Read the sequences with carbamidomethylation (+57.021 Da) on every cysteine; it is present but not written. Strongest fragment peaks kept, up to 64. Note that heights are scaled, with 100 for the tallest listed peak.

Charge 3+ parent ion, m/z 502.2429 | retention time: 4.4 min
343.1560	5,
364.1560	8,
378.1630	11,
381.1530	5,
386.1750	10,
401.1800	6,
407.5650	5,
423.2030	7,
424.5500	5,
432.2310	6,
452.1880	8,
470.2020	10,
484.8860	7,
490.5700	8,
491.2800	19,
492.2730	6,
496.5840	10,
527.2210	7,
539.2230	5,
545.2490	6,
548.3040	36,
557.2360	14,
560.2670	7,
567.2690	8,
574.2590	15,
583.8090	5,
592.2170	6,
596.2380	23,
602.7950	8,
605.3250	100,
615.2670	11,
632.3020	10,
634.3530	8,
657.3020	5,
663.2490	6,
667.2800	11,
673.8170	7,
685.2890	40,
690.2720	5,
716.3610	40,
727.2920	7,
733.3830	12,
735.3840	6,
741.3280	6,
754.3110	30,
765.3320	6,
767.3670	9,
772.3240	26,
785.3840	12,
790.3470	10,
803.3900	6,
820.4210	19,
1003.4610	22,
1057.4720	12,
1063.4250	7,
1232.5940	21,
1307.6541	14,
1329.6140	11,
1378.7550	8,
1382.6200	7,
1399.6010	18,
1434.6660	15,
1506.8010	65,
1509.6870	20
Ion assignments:
605.3250  y7
716.3610  y8-NH3
685.2890  b7
548.3040  y6
754.3110  b8-H2O
772.3240  b8
820.4210  y9
491.2800  y5
557.2360  b6
733.3830  y8
1329.6140  y14-NH3
667.2800  b7-H2O
470.2020  b5
452.1880  b5-H2O
527.2210  b12-H2O 2+
673.8170  y14 2+
401.1800  internal QSQG
803.3900  y9-NH3
539.2230  b6-H2O
Proposed peptides:
#1 ASSHSSQSQGGGSVTK (90%)
Modifications: none
Molecular formula: C58H97N21O26
Calculated monoisotopic mass: 1503.6914 Da
Matched intensity: 46%
Cleavages seen: 8 of 15
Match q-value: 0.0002
From protein: Prelamin-A/C (Lmna, P48678)
Taxon: Mus musculus
Residues whose order the peaks leave open: A1-S2, S3-S5, G12-K16

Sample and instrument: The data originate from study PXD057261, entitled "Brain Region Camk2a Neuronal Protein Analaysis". The analysed material came from Mus musculus. The sample: extract: BONCAT-labelled protein enrichment (DBCO beads). The peptides come from proteins digested with trypsin. What were the spectra measured on? timsTOF Pro.